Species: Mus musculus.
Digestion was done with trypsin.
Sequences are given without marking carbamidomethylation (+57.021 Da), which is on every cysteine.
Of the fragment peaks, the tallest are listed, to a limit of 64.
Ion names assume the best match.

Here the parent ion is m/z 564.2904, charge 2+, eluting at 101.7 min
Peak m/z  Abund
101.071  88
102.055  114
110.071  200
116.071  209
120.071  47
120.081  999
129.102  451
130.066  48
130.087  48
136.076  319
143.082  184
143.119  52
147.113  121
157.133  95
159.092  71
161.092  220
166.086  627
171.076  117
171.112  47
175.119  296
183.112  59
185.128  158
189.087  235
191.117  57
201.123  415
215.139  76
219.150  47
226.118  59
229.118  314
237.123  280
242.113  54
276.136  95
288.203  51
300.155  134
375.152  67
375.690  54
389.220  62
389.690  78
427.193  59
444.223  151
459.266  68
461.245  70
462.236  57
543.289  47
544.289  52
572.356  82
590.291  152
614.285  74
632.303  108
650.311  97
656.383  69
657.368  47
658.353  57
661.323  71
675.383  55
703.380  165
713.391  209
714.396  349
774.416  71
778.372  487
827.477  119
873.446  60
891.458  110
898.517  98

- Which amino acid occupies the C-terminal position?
  F (phenylalanine).

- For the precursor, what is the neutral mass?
  Neutral mass = 2 × (m/z − 1.00728) = 1126.566 Da.

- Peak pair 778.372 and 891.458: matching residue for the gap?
  For a gap of 113.086, the match is leucine or isoleucine (L/I), with residue mass 113.084.

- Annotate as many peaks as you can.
  y1+ +F 166.086
y2+ +A 237.123
b2+ +ST 189.087
b4+ +AD 375.152
b6+ +KF 650.311
b7+ +Q 778.372
b7++ 389.690
b8+ +I 891.458
b2-H2O+ 171.076
b3-H2O+ 242.113
b6-H2O+ 632.303
b8-H2O+ 873.446
a2+ 161.092
int FQI 389.220
int ADKF 462.236
Imm-Q 101.071
Imm-F 120.081

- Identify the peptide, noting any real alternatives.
  1. STADKFQIAF, probability 99%

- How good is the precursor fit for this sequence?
  We calculate m/z 564.2902, so the error is +0.3 ppm.

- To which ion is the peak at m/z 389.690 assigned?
  Identity of m/z 389.690: b7++ - the first 7 residues (STADKFQ), charge 2+.

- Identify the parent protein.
  NPC1-like intracellular cholesterol transporter 1 (Npc1l1, Q6T3U4), residues 606 to 615.

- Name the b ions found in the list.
  b2, b4, b6, b7 and b8.